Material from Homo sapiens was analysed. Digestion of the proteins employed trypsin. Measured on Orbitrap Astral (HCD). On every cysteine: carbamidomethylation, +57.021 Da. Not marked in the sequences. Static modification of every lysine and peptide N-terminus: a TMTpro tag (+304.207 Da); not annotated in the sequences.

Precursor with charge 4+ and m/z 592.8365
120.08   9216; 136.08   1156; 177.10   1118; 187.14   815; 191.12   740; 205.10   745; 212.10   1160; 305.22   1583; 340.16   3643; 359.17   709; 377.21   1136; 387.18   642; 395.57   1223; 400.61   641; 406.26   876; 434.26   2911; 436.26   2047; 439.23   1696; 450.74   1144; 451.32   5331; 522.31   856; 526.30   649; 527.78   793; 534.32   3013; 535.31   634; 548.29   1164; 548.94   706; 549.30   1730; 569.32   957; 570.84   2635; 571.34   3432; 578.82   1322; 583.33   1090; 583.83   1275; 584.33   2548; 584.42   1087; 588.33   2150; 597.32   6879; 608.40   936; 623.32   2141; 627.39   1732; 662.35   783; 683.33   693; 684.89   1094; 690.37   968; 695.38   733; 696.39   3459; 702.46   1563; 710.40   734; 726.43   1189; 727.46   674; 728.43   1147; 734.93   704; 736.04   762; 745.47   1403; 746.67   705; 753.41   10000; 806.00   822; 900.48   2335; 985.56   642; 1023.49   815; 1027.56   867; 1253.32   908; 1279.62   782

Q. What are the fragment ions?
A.
* 451.32 = y1 +K
* 608.40 = y2 +R(cit)
* 745.47 = y3 +H
* 734.93 = y10++
* 434.26 = b1 +E
* 597.32 = b2 +Y
* 696.39 = b3 +V
* 753.41 = b4 +G
* 900.48 = b5 +F
* 727.46 = y3-H2O
* 728.43 = y3-NH3
* 535.31 = y6-NH3++
* 583.83 = y7-NH3++
* 726.43 = y10-NH3++
* 406.26 = a1
* 569.32 = a2
* 588.33 = parent-H2O++++
* 177.10 = int. GF-CO
* 205.10 = int. GF
* 212.10 = int. PN
* 340.16 = int. PNQ
* 439.23 = int. PNQV
* 120.08 = imm F
* 136.08 = imm Y

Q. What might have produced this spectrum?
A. EYVGFATLPNQVHR(cit)K
Confidence: 90%

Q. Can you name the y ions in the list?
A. y1, y2, y3 and y10.

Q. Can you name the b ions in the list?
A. b1, b2, b3, b4 and b5.

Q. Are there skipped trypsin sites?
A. No, none.